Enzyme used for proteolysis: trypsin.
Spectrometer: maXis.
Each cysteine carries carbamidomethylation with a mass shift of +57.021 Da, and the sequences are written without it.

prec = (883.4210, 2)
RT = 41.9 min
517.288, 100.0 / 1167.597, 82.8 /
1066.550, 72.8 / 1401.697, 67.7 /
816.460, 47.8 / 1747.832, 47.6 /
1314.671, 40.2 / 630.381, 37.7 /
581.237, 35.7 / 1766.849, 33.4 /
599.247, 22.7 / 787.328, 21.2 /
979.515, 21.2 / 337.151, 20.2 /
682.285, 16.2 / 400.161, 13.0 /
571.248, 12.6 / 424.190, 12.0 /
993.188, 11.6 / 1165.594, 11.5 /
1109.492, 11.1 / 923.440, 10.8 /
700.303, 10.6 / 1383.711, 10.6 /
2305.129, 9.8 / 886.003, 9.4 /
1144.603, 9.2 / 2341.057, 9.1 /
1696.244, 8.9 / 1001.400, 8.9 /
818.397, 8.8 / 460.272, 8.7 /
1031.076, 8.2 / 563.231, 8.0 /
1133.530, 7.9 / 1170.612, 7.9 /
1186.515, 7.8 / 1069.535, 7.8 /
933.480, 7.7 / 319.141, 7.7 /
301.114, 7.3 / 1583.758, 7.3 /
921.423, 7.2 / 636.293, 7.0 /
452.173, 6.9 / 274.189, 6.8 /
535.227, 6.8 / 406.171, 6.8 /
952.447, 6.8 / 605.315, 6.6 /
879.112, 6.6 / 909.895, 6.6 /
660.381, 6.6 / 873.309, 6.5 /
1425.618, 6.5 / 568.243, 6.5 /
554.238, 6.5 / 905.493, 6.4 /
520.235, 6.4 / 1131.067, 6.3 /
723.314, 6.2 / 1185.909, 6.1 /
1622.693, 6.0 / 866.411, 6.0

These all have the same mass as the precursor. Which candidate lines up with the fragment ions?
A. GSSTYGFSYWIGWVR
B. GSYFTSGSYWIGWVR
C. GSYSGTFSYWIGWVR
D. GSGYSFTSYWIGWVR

D
b and y ions that find a matching peak: 9 for A, 9 for B, 11 for C and 14 for D.

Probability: 99%
Marked peaks:
274.189 y2+
452.173 b5+
460.272 y3+
517.288 y4+
581.237 b6-H2O+
599.247 b6+
630.381 y5+
682.285 b7-H2O+
700.303 b7+
787.328 b8+
816.460 y6+
979.515 y7+
1066.550 y8+
1167.597 y9+
1314.671 y10+
1383.711 y11-H2O+
1401.697 y11+